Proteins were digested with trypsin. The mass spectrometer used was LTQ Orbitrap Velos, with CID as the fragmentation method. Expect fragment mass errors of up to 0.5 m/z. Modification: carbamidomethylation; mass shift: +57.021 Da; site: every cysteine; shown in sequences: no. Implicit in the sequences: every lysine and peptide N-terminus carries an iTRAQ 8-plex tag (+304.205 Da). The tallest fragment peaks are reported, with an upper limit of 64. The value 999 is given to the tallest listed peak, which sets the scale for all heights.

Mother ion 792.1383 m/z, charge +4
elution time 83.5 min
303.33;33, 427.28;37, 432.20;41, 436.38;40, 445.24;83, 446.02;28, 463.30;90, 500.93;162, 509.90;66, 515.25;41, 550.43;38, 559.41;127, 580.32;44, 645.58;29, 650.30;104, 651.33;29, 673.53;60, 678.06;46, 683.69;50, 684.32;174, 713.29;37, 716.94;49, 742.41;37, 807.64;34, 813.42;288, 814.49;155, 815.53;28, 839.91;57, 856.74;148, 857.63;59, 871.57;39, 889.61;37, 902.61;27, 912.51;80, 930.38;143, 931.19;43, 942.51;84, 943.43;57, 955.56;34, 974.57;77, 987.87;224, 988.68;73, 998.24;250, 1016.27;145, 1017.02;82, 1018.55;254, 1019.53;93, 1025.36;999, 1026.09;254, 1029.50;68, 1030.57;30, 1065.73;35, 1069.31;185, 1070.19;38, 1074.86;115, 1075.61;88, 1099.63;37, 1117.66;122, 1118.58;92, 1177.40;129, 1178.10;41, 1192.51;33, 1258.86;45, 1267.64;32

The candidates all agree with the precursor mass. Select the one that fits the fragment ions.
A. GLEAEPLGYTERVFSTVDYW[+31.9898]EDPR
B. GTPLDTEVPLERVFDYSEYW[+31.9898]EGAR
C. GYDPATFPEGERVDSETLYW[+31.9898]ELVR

GTPLDTEVPLERVFDYSEYW[+31.9898]EGAR, candidate B. How many b and y ions does each candidate match? 1 for A, 23 for B and 1 for C.

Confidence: 0.90
Peaks accounted for: y3 303.33; y4 432.20; y5 650.30; y6 813.42; y7 942.51; y8 1029.50; y8^2 515.25; y9 1192.51; y16^2 1025.36; y17^2 1074.86; b2 463.30; b4 673.53; b6 889.61; b7 1018.55; b8 1117.66; b8^2 559.41; b13^2 856.74; b14^2 930.38; b15^2 987.87; b16^2 1069.31; b18^2 1177.40; b19^2 1258.86; b6-18 871.57; b8-18 1099.63; b2-18 or b6^2 445.24; y5+i 651.33; y6+i 814.49; y7+i 943.43; b7+i 1019.53; y8+i 1030.57; b8+i 1118.58